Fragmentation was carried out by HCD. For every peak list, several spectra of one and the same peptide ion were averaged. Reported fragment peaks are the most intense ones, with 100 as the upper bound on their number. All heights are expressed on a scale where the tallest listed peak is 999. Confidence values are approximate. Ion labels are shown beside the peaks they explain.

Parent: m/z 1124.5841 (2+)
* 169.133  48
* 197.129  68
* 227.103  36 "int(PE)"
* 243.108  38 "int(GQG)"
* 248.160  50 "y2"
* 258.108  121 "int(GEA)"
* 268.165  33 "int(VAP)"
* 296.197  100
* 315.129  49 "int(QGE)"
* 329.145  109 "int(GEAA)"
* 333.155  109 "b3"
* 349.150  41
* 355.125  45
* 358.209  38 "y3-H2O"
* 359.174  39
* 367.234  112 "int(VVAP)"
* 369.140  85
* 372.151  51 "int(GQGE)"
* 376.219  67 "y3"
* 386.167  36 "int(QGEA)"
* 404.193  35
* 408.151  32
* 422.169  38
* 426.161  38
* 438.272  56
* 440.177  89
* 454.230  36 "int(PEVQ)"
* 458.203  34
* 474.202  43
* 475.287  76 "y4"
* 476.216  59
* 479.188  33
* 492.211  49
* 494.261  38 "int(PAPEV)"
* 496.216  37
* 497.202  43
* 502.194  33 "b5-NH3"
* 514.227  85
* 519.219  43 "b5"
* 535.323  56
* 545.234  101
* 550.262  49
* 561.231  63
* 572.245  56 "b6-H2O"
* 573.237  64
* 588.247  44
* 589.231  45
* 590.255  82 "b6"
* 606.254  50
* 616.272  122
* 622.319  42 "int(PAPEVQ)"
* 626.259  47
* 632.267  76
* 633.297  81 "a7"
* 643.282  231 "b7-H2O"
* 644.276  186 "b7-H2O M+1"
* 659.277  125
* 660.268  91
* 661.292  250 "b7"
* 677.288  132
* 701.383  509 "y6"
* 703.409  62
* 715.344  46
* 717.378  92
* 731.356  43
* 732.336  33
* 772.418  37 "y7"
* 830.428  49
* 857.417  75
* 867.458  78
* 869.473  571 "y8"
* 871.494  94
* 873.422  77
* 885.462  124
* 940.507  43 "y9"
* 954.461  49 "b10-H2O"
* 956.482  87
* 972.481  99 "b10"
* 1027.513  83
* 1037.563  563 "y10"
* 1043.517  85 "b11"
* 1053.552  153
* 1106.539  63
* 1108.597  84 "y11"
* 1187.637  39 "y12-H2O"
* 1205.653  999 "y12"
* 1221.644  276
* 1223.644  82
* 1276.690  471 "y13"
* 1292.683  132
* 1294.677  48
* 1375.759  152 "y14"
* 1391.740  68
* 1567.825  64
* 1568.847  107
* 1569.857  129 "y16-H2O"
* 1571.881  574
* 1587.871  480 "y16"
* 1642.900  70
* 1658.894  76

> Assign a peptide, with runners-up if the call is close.
FGQGEAAP(ox)VVAPAPAPAPEVQTK
Est. probability: 99%
Close rivals: -

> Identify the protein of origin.
Outer membrane protein A (ompA, P0A910), residues 191 to 213.

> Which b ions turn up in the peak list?
b3, b5, b6, b7, b10 and b11.

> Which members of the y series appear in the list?
y2, y3, y4, y6, y7, y8, y9, y10, y11, y12, y13, y14 and y16.

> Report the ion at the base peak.
The peak at m/z 1205.653 is y12: the last 12 residues (PAPAPAPEVQTK), charge 1+.